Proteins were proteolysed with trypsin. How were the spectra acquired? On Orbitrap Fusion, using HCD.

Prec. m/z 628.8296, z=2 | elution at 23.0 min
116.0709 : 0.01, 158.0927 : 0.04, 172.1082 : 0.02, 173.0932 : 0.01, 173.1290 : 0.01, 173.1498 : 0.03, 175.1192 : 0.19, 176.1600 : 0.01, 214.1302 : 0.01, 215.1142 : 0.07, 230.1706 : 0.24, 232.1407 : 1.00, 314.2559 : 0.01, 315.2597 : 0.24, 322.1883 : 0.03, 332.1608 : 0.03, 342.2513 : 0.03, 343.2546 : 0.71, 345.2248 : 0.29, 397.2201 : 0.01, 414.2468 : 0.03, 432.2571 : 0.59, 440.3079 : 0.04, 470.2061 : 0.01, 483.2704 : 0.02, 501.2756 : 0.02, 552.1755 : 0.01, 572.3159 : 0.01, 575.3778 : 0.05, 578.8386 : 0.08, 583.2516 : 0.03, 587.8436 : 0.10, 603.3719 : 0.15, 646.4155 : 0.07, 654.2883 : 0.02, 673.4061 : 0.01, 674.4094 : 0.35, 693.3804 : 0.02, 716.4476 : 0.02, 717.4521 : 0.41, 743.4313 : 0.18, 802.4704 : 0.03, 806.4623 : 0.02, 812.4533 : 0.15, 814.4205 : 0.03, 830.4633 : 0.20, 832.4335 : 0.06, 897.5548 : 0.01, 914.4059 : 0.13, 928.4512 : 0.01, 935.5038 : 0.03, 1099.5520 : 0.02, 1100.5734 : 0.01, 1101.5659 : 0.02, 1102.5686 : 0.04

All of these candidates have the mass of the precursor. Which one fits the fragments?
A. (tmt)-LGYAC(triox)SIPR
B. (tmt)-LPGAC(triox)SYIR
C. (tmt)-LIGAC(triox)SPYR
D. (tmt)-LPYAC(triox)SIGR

Candidate D. Match counts for b and y ions: 3 for A, 4 for B, 3 for C and 11 for D.

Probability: 0.90
Peak identities: y2+ = 232.1407 | b1+ = 343.2546 | y4+ = 432.2571 | b4+ = 674.4094 | y3+ = 345.2248 | tag ion = 230.1706 | a1+ = 315.2597 | y1+ = 175.1192 | b3+ = 603.3719 | y8+ = 914.4059 | y2-NH3+ = 215.1142 | a4+ = 646.4155 | a3+ = 575.3778 | y1-NH3+ = 158.0927 | b2+ = 440.3079 | y5+ = 583.2516 | y4-H2O+ = 414.2468 | int(PYA) = 332.1608 | y6+ = 654.2883 | y2-H2O+ = 214.1302